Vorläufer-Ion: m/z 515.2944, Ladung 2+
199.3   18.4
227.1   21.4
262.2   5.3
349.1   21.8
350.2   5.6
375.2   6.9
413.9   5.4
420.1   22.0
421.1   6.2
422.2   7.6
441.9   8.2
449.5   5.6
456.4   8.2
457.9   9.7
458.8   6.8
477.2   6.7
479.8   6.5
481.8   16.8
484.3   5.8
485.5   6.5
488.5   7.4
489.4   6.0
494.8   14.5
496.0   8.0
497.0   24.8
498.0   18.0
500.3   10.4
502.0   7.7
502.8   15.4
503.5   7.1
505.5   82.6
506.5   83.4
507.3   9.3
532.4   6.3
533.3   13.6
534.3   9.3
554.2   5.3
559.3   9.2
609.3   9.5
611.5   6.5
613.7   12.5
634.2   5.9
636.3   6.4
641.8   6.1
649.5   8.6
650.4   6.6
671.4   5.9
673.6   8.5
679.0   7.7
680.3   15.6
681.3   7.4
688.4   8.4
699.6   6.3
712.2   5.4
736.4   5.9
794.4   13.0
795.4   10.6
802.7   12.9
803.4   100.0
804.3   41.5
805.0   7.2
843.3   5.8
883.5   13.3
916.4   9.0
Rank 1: LLDEEIAVK
Reliability: very high, 98%
PTMs: none | Molecular formula: C46H80N10O16 | Calculated mass: 1028.5754 Da | Precursor mass error: -1.1 ppm | Intensity explained: 34% | Species: Ceratopteris richardii | Order taken from the database: E5-V8
Interpreted peaks:
a2: 199.3
b2: 227.1
precursor-H2O 2+: 506.5
y5: 559.3
y6: 688.4
y7: 803.4
y7 M+1: 804.3
b8: 883.5
y8: 916.4

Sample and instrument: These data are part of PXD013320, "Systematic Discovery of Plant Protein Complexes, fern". The origin of the sample is Ceratopteris richardii. Sample conditions: run type: fraction series; material: frond extract; extract: native extract, size exclusion chromatography. Digestion was done with trypsin. The spectra were recorded on Orbitrap Fusion. Fragment tolerance: 0.5 m/z.